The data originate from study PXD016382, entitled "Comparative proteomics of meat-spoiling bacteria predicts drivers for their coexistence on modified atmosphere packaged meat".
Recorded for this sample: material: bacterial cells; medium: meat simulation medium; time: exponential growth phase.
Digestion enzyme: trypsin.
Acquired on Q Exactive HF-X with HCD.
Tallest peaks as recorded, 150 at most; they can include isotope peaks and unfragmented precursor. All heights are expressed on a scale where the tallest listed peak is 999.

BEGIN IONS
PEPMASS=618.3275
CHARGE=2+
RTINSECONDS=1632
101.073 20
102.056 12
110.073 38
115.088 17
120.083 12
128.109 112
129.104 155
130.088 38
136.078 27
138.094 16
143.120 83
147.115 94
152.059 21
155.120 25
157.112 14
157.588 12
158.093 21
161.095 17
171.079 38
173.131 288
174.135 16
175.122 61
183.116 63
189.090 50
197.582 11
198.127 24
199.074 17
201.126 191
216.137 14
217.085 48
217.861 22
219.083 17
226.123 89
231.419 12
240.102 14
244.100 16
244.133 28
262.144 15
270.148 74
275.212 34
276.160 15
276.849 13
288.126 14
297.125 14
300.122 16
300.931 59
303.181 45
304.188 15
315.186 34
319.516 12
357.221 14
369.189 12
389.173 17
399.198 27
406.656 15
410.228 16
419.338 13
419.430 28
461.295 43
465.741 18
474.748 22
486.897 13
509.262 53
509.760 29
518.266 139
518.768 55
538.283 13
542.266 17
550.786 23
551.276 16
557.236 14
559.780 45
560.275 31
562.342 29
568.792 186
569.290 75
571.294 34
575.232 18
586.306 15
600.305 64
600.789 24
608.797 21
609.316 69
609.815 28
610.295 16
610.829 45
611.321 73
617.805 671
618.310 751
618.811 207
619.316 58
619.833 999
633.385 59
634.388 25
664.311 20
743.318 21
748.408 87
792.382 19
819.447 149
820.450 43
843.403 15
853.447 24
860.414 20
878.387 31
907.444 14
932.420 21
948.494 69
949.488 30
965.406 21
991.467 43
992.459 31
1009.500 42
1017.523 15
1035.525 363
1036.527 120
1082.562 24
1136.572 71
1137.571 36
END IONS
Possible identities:
  VTSEADATWKK (very strong)
Chemical formula: C54H86N14O19
Bonds covered: 10 of 10
Neutral mass: 1234.640 Da
Residues whose order the peaks leave open: none
Peak assignments:
- 102.056: E immonium
- 129.104: y(1)-H2O
- 130.088: y(1)-NH3
- 147.115: y(1)
- 161.095: TS-CO internal
- 171.079: TS-H2O internal
- 173.131: a(2)
- 174.135: a(2)+i
- 183.116: b(2)-H2O
- 189.090: TS internal
- 199.074: SE-H2O internal
- 201.126: b(2)
- 217.085: SE internal
- 270.148: b(3)-H2O
- 275.212: y(2)
- 315.186: WK internal
- 389.173: TSEA internal
- 410.228: y(7)²⁺
- 461.295: y(3)
- 465.741: y(8)-H2O²⁺
- 474.748: y(8)²⁺
- 509.262: y(9)-H2O²⁺
- 509.760: y(9)-H2O²⁺+i
- 518.266: y(9)²⁺
- 518.768: y(9)²⁺+i
- 559.780: y(10)-H2O²⁺
- 562.342: y(4)
- 568.792: y(10)²⁺
- 569.290: y(10)²⁺+i
- 609.316: precursor-H2O²⁺
- 609.815: precursor-H2O²⁺+i
- 633.385: y(5)
- 634.388: y(5)+i
- 748.408: y(6)
- 819.447: y(7)
- 820.450: y(7)+i
- 948.494: y(8)
- 1017.523: y(9)-H2O
- 1035.525: y(9)
- 1036.527: y(9)+i
- 1136.572: y(10)
- 1137.571: y(10)+i